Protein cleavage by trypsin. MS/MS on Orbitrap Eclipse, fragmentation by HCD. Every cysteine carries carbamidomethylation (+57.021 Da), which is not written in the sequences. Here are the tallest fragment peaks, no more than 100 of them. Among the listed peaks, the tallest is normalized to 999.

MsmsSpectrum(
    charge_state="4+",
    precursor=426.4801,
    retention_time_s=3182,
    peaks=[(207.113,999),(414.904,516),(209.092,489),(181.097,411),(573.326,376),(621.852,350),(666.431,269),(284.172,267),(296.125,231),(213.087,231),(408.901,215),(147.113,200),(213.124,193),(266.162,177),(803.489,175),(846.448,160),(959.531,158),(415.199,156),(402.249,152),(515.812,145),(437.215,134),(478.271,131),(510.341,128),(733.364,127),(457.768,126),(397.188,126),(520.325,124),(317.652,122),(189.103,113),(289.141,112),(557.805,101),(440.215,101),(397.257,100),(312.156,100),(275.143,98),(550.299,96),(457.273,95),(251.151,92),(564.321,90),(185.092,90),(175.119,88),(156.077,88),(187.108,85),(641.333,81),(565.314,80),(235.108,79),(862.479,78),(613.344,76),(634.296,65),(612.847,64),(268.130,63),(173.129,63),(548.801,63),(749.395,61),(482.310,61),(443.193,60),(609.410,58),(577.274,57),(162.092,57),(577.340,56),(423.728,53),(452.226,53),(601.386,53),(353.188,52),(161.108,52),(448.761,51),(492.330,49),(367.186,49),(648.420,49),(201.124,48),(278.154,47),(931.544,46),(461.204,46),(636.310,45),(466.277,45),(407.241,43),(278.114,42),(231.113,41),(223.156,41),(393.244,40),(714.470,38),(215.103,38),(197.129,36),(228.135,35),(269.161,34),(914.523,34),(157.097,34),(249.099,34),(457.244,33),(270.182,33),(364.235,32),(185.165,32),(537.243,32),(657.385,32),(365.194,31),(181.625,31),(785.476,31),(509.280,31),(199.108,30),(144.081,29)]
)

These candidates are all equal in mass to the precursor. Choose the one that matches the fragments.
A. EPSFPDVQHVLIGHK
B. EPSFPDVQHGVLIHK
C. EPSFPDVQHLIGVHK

Option: B; peptide: EPSFPDVQHGVLIHK. Match counts for b and y ions: 12 for A, 15 for B and 12 for C.

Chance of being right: 0.99
Matched peaks: 147.113 (y1) | 199.108 (a2) | 209.092 (b2-H2O) | 266.162 (y2-H2O) | 270.182 (GVL internal) | 284.172 (y2) | 296.125 (b3-H2O) | 312.156 (PDV internal) | 364.235 (LIH internal) | 365.194 (VQH internal) | 397.257 (y3) | 402.249 (y7(2+)) | 407.241 (HGVL internal) | 414.904 (y11(3+)) | 440.215 (PDVQ internal) | 443.193 (b4-H2O) | 457.768 (y8-NH3(2+)) | 461.204 (b4) | 466.277 (y8(2+)) | 492.330 (y4-H2O) | 510.341 (y4) | 515.812 (y9(2+)) | 564.321 (y10-H2O(2+)) | 573.326 (y10(2+)) | 577.274 (PDVQH internal) | 609.410 (y5) | 612.847 (y11-H2O(2+)) | 613.344 (y11-NH3(2+)) | 621.852 (y11(2+)) | 634.296 (PDVQHG internal) | 666.431 (y6) | 803.489 (y7) | 914.523 (y8-NH3) | 931.544 (y8)